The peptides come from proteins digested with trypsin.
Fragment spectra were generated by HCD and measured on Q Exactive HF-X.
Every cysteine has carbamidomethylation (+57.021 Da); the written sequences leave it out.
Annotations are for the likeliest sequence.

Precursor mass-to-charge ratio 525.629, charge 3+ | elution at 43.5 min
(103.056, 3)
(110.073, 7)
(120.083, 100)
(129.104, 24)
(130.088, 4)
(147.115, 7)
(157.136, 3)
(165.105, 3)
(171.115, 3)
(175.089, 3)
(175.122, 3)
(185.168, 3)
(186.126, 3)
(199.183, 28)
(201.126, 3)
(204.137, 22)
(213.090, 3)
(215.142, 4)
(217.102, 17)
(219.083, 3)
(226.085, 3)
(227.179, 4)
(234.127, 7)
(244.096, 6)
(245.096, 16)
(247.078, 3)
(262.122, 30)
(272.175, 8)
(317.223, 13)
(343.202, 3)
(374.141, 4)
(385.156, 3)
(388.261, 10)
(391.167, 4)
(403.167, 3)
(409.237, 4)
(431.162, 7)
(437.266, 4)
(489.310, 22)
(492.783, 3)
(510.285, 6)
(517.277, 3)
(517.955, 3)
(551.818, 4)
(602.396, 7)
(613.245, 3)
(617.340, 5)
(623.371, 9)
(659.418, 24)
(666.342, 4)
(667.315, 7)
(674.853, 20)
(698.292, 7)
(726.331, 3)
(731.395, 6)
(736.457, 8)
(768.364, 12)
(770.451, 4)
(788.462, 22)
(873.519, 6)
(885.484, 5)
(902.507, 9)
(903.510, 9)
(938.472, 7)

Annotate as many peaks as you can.
110.073 imm(H) | 175.122 y(1)+ | 199.183 a(2)+ | 227.179 b(2)+ | 272.175 y(2)+ | 409.237 y(3)+ | 437.266 y(7)++ | 492.783 y(8)-NH3++ | 510.285 y(4)+ | 551.818 y(9)++ | 617.340 y(10)++ | 623.371 y(5)+ | 666.342 y(11)-NH3++ | 674.853 y(11)++ | 731.395 y(12)++ | 736.457 y(6)+ | 873.519 y(7)+

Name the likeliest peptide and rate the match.
LIDMTQHLLTHPR
Chance of being right: 0.99

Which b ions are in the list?
b2.

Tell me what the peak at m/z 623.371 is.
m/z 623.371 is due to y(5)+, that is, the last 5 residues (LTHPR), charge 1+.